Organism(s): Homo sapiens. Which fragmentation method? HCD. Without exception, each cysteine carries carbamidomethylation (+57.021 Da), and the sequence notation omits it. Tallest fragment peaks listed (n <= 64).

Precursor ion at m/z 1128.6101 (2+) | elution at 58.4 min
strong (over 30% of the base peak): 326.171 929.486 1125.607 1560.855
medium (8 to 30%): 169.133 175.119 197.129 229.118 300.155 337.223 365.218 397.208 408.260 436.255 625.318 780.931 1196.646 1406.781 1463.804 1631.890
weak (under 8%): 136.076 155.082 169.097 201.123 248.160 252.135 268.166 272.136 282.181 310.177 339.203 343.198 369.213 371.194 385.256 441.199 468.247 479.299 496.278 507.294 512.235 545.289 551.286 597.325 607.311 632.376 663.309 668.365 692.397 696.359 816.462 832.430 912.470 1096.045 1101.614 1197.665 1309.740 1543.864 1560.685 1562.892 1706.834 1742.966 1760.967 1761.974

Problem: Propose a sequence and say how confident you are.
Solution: DLAPVEAPGPLAPVPSTVCPLR [0.99]

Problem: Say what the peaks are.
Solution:
PG internal: 155.082
AP internal: 169.097
PV-CO internal: 169.133
y1: 175.119
PV internal: 197.129
a2: 201.123
b2: 229.118
PGP internal: 252.135
APV internal: 268.166
LAP internal: 282.181
b3: 300.155
PVE internal: 326.171
GPLA internal: 339.203
PGPL internal: 365.218
a4: 369.213
y3: 385.256
b4: 397.208
PGPLA internal: 436.255
b5: 496.278
y4: 545.289
PVEAPG internal: 551.286
a6: 597.325
b6-H2O: 607.311
b6: 625.318
a7: 668.365
b7: 696.359
y15²⁺: 780.931
y7: 832.430
y8: 929.486
y10: 1125.607
y11: 1196.646
y13: 1406.781
y14: 1463.804
y15: 1560.855
y16: 1631.890

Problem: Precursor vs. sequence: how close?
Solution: Against the calculated m/z of 1128.6065, the error is +3.2 ppm.